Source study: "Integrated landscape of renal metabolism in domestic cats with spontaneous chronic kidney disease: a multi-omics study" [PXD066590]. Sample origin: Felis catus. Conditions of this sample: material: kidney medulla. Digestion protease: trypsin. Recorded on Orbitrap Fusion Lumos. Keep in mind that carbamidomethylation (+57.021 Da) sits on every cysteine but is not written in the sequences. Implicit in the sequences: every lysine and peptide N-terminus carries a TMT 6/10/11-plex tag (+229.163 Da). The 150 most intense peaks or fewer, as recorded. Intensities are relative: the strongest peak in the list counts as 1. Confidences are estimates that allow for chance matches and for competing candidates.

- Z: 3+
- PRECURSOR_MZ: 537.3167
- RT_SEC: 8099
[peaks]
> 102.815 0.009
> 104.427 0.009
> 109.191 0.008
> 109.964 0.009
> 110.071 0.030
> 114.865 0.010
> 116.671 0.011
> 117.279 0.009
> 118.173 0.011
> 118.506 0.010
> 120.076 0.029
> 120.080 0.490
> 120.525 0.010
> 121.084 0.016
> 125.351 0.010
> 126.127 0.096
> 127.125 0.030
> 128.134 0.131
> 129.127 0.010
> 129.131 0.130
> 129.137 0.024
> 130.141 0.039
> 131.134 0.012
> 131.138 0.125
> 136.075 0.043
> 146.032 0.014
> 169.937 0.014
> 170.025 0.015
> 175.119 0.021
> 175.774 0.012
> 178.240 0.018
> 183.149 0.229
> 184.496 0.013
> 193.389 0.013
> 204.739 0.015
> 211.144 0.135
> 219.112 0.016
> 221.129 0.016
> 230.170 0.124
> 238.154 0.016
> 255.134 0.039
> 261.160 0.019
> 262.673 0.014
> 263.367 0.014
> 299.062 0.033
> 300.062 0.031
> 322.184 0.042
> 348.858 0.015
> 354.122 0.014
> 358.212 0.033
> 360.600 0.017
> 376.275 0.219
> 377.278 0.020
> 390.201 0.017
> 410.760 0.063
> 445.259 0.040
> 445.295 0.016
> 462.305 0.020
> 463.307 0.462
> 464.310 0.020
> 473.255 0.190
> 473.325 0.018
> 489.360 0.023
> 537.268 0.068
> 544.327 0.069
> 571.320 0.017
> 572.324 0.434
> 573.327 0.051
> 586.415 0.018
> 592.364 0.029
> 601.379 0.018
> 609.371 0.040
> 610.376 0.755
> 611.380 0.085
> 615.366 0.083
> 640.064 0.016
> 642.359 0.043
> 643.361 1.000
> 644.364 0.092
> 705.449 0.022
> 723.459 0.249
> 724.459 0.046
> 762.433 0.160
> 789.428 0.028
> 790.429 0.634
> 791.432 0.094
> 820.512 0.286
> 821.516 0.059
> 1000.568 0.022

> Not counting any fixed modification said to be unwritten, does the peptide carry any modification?
No, none to report.

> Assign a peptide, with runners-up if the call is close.
GGEVAFPLFSK
Conf.: firm

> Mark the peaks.
120.080: immonium F
121.084: immonium F M+1
126.127: tag reporter
127.125: tag reporter
128.134: tag reporter
129.127: tag reporter
129.131: tag reporter
129.137: tag reporter
130.141: tag reporter
131.134: tag reporter
131.138: tag reporter
183.149: internal PL-CO
211.144: internal PL
219.112: internal AF
230.170: intact tag
261.160: internal LF
358.212: internal FPL
376.275: y_1
377.278: y_1 M+1
410.760: y_5²⁺
445.259: a_3
445.295: y_2-H2O
463.307: y_2
464.310: y_2 M+1
473.255: b_3
544.327: a_4
572.324: b_4
573.327: b_4 M+1
592.364: y_3-H2O
610.376: y_3
611.380: y_3 M+1
615.366: a_5
643.361: b_5
644.364: b_5 M+1
705.449: y_4-H2O
723.459: y_4
724.459: y_4 M+1
762.433: a_6
790.429: b_6
791.432: b_6 M+1
820.512: y_5
821.516: y_5 M+1
1000.568: b_8

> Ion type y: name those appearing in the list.
y1, y2, y3, y4 and y5.

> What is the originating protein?
NADH dehydrogenase [ubiquinone] flavoprotein 3, mitochondrial (NDUFV3, A0ABI7ZLT0), residues 342 to 352.